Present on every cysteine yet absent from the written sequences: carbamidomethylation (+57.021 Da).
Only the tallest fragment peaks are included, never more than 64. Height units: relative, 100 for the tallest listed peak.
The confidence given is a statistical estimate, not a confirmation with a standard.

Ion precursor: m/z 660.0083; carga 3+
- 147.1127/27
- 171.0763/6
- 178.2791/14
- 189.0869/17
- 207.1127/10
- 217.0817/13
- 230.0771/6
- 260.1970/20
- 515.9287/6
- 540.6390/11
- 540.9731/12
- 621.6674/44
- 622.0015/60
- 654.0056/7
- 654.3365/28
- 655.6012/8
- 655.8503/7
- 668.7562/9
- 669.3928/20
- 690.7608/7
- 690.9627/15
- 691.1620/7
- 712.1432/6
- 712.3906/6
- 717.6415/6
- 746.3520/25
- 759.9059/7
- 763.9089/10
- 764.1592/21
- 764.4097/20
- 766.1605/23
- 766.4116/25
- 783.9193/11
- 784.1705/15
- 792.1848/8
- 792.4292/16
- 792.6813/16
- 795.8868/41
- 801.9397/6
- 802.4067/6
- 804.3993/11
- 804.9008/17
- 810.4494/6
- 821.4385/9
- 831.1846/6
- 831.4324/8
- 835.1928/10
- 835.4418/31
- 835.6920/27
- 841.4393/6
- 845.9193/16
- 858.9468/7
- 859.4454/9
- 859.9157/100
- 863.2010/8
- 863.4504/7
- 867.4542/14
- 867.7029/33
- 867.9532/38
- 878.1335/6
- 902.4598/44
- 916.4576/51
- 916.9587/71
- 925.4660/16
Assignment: DNEWRLSFARSEVQLK
Match probability: 0.90
Modifications: none
Formula: C87H136N26O27
Monoisotopic mass: 1977.0068 Da
Error: -1.9 ppm
Matched intensity: 44%
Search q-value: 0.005
Observed mass: 1977.003 Da
Interpreted peaks:
147.1127,y1
230.0771,b2
260.1970,y2
540.6390,y13 3+
540.9731,y13 3+ 13C
621.6674,y15 3+
622.0015,y15 3+ 13C
654.0056,p-H2O 3+
654.3365,p-NH3 3+
746.3520,b12 2+
795.8868,b13 2+
801.9397,y13-NH3 2+
810.4494,y13 2+
859.9157,b14 2+
916.4576,b15 2+
916.9587,b15 2+ 13C

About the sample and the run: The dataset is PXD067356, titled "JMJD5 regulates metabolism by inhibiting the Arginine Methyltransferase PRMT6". The study's record names Homo sapiens and Mus musculus. Experimental condition: genotype: JMJD5 wild type. Peptides were generated by digestion with trypsin. Run on Orbitrap Fusion Lumos, fragmented with HCD.